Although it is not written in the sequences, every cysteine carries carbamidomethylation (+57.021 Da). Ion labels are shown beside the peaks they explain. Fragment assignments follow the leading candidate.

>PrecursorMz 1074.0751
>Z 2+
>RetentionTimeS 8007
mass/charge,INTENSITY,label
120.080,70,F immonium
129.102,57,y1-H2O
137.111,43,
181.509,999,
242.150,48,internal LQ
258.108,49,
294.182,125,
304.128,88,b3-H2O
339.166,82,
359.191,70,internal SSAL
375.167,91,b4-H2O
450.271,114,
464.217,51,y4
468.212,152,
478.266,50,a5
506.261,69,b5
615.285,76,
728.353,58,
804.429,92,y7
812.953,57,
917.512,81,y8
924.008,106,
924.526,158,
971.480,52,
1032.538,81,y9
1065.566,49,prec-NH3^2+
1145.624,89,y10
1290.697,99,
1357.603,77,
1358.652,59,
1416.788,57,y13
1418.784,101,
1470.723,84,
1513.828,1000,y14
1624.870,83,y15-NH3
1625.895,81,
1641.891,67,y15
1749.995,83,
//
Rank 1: FSSALQPGTLLDLLQVEGMK 90%
Modified residues: none
Molecular formula: C96H159N23O30S
Matched intensity: 45%
Bonds covered: 8 of 19
Source protein: Vacuolar protein sorting-associated protein 37C (VPS37C, A5D8V6)
Protein positions: 91-110
Organism: Homo sapiens
Order not shown by the fragments: F1-L5, G8-L10, L14-V16, E17-K20

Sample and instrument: The origin of the sample is Homo sapiens. Sample conditions: strain: HEK293T; material: cells; genotype: overexpression of FLAG-tagged LARS; extract: anti-FLAG affinity purification, in-gel digest of LARS band. The peptides result from digestion with trypsin. Which instrument? Orbitrap Eclipse.